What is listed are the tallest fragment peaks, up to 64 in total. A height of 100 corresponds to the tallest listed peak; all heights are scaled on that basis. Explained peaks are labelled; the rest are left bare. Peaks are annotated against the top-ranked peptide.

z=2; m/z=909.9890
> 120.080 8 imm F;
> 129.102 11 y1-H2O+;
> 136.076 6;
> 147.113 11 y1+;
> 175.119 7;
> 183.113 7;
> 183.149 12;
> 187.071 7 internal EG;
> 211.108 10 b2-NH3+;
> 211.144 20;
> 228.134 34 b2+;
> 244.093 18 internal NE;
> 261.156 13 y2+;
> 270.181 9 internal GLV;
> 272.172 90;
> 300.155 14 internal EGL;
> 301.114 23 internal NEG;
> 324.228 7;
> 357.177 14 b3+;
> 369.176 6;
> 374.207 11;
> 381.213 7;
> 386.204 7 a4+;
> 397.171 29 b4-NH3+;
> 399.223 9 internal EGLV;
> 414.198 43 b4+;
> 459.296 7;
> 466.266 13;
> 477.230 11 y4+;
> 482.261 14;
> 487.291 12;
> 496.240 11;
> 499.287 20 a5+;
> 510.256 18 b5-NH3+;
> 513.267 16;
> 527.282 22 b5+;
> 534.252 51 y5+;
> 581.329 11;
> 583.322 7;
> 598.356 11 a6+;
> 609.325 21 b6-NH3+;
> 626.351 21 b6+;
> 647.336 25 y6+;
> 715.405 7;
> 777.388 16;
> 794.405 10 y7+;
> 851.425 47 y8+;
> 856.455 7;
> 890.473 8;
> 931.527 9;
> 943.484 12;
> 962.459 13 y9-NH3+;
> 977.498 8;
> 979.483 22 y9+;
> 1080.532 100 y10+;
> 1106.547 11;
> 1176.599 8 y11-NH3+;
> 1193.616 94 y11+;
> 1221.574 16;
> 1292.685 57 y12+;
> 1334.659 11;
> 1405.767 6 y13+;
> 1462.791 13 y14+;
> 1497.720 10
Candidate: LNEGLVITQGFIGSENK - 90%
Modifications: none | Monoisotopic mass: 1817.9523 Da | Mass error: +6.1 ppm | Intensity explained: 69% | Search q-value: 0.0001 | Neutral mass: 1817.963 Da | Order taken from the database: L1-N2, S14-E15

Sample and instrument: Protease for the digest: trypsin. How were the spectra acquired? On Orbitrap Exploris 480, using HCD.